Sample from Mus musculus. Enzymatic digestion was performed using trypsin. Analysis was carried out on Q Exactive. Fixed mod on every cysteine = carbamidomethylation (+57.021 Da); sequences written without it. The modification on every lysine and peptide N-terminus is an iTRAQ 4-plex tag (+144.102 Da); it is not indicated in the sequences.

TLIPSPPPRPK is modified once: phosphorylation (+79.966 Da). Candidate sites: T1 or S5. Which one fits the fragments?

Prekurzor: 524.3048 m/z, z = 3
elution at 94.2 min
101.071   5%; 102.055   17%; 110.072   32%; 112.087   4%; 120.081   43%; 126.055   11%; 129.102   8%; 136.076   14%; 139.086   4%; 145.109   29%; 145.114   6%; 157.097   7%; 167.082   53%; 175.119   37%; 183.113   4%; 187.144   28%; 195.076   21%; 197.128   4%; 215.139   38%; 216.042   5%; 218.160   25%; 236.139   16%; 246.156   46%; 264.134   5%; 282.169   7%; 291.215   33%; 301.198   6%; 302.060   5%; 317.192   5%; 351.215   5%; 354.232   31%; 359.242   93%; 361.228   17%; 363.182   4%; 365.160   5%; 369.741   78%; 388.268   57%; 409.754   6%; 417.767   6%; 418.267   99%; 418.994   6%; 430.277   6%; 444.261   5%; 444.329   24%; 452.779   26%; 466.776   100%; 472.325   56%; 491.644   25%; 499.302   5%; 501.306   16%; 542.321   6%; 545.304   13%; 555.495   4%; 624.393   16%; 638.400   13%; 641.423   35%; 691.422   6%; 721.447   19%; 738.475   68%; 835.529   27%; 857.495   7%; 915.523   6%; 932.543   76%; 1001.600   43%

Answer: S5 (TLIPS(+79.97)PPPRPK). With the modification on S5 there is a fit to b_1 at 246.156, b_2 at 359.242 and b_3 at 472.325; with it on T1 there is not.

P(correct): 0.99
Assigned peaks:
- 418.267: y_6^2
- 359.242: b_2
- 369.741: y_5^2
- 738.475: y_5
- 388.268: y_2
- 472.325: b_3
- 246.156: b_1
- 1001.600: y_8-H3PO4
- 641.423: y_4
- 291.215: y_1
- 145.109: cleaved tag
- 835.529: y_6
- 452.779: y_7-H3PO4^2
- 491.644: prec-H3PO4^3
- 218.160: a_1
- 444.329: a_3
- 721.447: y_5-NH3
- 361.228: y_5-NH3^2
- 624.393: y_4-NH3
- 501.306: y_8-H3PO4^2
- 638.400: b_5-H3PO4
- 409.754: y_6-NH3^2
- 351.215: internal PPR
- 112.087: Imm-R-NH3